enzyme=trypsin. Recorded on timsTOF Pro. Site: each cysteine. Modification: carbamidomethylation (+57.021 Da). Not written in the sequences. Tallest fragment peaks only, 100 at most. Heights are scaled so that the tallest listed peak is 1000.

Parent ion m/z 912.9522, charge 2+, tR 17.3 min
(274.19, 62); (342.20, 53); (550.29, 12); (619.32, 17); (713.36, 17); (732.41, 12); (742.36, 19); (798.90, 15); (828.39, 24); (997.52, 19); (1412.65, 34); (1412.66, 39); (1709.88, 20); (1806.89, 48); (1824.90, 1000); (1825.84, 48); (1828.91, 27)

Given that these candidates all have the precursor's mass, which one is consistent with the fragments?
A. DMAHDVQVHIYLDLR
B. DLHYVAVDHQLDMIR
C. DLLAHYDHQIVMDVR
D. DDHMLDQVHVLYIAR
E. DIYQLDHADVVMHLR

Option C.

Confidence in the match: high, 99%
Assigned peaks: 274.19: y2 | 342.20: b3 | 550.29: b5 | 619.32: y5 | 713.36: b6 | 732.41: y6 | 742.36: y12²⁺ | 798.90: y13²⁺ | 828.39: b7 | 997.52: y8 | 1412.66: y11 | 1709.88: y14 | 1824.90: precursor